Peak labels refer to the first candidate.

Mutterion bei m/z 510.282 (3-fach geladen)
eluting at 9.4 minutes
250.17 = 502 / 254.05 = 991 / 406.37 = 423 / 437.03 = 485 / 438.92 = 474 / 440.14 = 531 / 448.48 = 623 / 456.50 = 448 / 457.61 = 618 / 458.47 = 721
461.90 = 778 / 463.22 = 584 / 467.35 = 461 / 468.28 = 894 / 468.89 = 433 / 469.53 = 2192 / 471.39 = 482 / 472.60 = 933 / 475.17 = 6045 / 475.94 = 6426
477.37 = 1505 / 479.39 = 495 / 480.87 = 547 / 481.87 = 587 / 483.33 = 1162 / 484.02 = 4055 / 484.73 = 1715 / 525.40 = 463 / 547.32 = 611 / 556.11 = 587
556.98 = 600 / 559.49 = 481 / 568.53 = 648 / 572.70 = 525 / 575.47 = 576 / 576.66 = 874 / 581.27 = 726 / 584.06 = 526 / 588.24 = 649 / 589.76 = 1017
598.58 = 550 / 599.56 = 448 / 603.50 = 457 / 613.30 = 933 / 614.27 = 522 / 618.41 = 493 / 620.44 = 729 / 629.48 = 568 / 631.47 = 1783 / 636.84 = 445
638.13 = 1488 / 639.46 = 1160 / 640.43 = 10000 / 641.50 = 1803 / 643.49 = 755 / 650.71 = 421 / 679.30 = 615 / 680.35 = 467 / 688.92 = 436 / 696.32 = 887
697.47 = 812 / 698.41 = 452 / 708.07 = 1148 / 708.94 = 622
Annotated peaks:
mz,ion
254.05,y2 +VK[Label:13C(6)15N(2)]
475.17,y8++
589.76,y10++ +ET
640.43,y11++ +T
250.17,b2 +LK[Label:13C(6)15N(2)]
696.32,b6
638.13,b11++
631.47,y11-H2O++
Sequence: LK[Label:13C(6)15N(2)]TETDK[Label:13C(6)15N(2)]ENAEVK[Label:13C(6)15N(2)]
Conf.: high, 99%
PTMs: a heavy SILAC label on K2, a heavy SILAC label on K7 and a heavy SILAC label on K13 | Molecular formula: C45[13C]18H109N11[15N]6O25 | Monoisotopic mass: 1527.8206 Da | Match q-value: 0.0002 | Source protein: Kinectin (KTN1, Q86UP2) | Residues: 271-283 | Taxon: Homo sapiens | Observed mass: 1527.824 Da

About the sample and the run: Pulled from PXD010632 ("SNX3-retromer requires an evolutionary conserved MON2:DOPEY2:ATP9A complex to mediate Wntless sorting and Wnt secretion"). Source species: Homo sapiens. Experimental condition: strain: RPE-1; material: cell lysate; extract: GFP nanotrap immunoprecipitation; silac channels: GFP (light), GFP-SNX3 (medium), GFP-SNX12 (heavy). Digest: trypsin. The fragmentation method was CID, and the measurements were made on LTQ Orbitrap Velos. Low-resolution MS/MS; allow 0.5 m/z on fragment masses.